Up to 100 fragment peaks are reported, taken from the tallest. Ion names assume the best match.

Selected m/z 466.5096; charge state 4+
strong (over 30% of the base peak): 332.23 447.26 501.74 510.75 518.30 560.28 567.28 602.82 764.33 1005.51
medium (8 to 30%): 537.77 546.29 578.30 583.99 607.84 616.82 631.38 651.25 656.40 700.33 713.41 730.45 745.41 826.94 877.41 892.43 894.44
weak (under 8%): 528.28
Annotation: y3 at 332.23 | y4 at 447.26 | y5 at 518.30 | y6 at 631.38 | y7 at 730.45 | y13(2+) at 745.41 | y14(2+) at 826.94 | y15(3+) at 583.99 | b6 at 764.33 | b7 at 877.41 | b8 at 1005.51 | b9(2+) at 567.28 | b10(2+) at 616.82 | y7-NH3 at 713.41 | b6-CH4SO at 700.33 | int PYDM(+15.99)Q at 651.25
Sequence: IPYDM(+15.99)QLKQVLAN(+0.98)GKK
Chance of being right: 95%
Mods: oxidation on M5 and deamidation on N13
Elemental formula: C83H139N21O25S
Precursor error: +6.5 ppm
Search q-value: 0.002
Source protein: Cytochrome f (petA, P56771)
Residues the ladder does not order: D4-Q6, G14-K16

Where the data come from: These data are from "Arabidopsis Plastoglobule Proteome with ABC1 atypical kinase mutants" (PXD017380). Source species: Arabidopsis thaliana. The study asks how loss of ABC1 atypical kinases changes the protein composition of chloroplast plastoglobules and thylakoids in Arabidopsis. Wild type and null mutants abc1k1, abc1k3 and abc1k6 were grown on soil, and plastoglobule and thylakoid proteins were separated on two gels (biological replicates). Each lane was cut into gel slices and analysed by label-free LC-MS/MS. Conditions of this sample: strain: Col-0; time: 2.5 weeks growth; medium: soil, 16 hour photoperiod. The peptides result from digestion with trypsin. The instrument was Q Exactive.